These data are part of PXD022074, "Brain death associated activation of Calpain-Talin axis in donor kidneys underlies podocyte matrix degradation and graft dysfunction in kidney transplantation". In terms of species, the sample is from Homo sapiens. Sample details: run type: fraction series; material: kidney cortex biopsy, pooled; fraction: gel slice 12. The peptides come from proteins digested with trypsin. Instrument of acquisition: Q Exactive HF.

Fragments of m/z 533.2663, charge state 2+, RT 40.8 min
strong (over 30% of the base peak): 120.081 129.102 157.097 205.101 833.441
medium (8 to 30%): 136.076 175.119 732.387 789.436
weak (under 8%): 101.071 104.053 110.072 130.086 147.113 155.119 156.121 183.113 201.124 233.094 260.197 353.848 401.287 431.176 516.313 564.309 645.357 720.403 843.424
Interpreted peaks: 175.119 (y1+); 401.287 (y3+); 516.313 (y4+); 645.357 (y5+); 732.387 (y6+); 833.441 (y7+); 233.094 (b2+); 205.101 (a2+); 104.053 (imm. M)
Candidate: TMTSEDLLR
Certainty: almost certain
PTMs: none
Elemental formula: C43H76N12O17S
Calculated monoisotopic mass: 1064.5172 Da
Mass error: +0.8 ppm
Explained intensity: 35%
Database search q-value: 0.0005
Protein match: UDP-glucuronosyltransferase 2A3 (UGT2A3, Q6UWM9)
Location: 417-425